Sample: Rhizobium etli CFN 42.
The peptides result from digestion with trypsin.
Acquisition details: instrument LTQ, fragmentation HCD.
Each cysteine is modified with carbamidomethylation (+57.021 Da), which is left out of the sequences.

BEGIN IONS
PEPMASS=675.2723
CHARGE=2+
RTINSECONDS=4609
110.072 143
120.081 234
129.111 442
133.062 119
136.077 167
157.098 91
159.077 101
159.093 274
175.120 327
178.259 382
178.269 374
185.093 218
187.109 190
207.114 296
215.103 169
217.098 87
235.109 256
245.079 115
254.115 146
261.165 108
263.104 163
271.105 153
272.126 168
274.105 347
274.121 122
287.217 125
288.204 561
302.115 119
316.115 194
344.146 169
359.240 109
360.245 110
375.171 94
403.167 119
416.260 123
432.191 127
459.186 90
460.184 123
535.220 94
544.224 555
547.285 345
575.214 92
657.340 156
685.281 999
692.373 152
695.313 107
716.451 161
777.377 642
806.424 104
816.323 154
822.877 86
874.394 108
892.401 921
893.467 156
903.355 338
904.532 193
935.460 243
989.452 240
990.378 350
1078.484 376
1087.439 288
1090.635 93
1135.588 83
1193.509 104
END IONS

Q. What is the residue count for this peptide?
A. Residue count: 12.

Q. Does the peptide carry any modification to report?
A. No.

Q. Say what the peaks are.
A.
271.105: y2 +HD
459.186: y4 +ST
685.281: y6 +PE
816.323: y7 +M
903.355: y8 +S
1087.439: y10 +PS
544.224: y10^2+
263.104: b2 +FD
535.220: y10-H2O^2+
235.109: a2
254.115: int. PSS-H2O
272.126: int. PSS
403.167: int. PSSM
110.072: immonium H
120.081: immonium F

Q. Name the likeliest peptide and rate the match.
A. FDPSSMPESTHD (high)

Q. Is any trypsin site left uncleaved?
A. Zero.